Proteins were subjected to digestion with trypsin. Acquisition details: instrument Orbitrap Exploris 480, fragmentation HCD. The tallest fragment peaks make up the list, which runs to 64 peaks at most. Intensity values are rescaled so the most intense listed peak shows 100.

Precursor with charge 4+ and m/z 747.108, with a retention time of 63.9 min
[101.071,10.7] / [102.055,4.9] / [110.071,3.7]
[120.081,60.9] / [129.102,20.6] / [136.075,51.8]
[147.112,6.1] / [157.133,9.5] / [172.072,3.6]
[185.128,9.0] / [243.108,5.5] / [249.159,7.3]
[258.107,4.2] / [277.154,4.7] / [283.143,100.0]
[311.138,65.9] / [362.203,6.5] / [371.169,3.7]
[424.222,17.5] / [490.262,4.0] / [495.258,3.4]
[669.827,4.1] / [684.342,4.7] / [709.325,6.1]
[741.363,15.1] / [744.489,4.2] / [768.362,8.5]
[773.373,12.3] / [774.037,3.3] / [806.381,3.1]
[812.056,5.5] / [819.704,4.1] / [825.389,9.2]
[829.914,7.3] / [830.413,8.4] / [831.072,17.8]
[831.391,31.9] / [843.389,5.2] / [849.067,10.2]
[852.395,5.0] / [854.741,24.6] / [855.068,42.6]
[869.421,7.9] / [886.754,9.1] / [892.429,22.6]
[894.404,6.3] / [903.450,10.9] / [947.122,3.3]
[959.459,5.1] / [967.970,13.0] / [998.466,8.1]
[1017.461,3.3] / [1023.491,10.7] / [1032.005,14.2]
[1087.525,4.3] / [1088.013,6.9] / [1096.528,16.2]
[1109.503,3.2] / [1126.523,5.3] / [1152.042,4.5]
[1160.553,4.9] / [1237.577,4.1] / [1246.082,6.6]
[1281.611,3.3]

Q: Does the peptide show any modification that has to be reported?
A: No reportable modification.

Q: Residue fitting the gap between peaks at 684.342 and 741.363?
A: Subtraction gives 57.021, which matches the residue mass of glycine (G) (57.021).

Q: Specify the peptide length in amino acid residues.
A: Peptide length = 25 residues.

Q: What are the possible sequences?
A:
* FYLAGNQEQEFLKYQQEQGGHQSQK (99%)

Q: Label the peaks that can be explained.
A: 147.11 y1+, 362.20 y3+, 490.26 y4+, 684.34 y6+, 741.36 y7+, 869.42 y8+, 998.47 y9+, 1126.52 y10+, 709.33 y12++, 773.37 y13++, 829.91 y14++, 903.45 y15++, 967.97 y16++, 1032.01 y17++, 1096.53 y18++, 1160.55 y19++, 774.04 y19+++, 812.06 y20+++, 1246.08 y21++, 1281.61 y22++, 854.74 y22+++, 892.43 y23+++, 311.14 b2+, 424.22 b3+, 495.26 b4+, 129.10 y1-H2O+, 852.40 y8-NH3+, 1109.50 y10-NH3+, 959.46 y16-NH3++, 1023.49 y17-NH3++, 1087.53 y18-H2O++, 1088.01 y18-NH3++, 1152.04 y19-NH3++, 283.14 a2+, 157.13 int(LA-CO), 172.07 int(GN), 185.13 int(LA), 243.11 int(NQ), 249.16 int(YL-CO), 258.11 int(QE), 277.15 int(YL), 371.17 int(AGNQ), 101.07 immonium Q, 102.06 immonium E, 110.07 immonium H, 120.08 immonium F, 136.08 immonium Y, 830.41 y14++ iso1, 855.07 y22+++ iso1